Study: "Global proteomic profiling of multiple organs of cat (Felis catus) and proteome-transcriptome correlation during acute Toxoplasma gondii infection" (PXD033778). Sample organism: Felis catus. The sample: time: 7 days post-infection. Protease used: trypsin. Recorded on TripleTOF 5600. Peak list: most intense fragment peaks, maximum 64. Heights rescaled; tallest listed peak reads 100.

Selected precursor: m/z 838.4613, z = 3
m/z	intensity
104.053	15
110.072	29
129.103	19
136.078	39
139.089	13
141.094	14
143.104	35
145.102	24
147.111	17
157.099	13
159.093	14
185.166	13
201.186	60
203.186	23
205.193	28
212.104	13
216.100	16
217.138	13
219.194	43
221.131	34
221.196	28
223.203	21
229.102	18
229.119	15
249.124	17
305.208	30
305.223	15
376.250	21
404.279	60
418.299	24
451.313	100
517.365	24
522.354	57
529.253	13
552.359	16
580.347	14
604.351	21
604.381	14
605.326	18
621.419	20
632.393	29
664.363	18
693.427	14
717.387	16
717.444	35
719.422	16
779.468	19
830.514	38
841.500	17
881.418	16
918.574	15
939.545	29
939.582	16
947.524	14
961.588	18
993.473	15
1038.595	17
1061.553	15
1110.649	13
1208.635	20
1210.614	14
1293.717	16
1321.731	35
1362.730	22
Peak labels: y1+ +K(itraq8) (451.31) | y2+ +A (522.35) | y7+ (1038.60) | b1+ +(itraq8)-A (376.25) | b3+ +LD (604.35) | b4+ +L (717.44) | b5+ +L (830.51) | b6+ +M (961.59) | b10+ (1362.73) | imm. M (104.05)
Proposed sequence: (itraq8)-ALDLLMESNAIVQSMAAK(itraq8)
Probability: 99%
Could also be: none
Modifications: an iTRAQ 8-plex tag on the N-terminus and an iTRAQ 8-plex tag on K18
Theoretical neutral mass: 2512.3854 Da
Matched intensity: 23%
Bonds covered: 9 of 17
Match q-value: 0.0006
Protein: Aminotransferase class I/classII large domain-containing protein (GCAT, A0ABI8A3Y7)
Neutral mass: 2512.362 Da
Order not fixed by the main ion series: L2-D3, E7-A10, V12-A16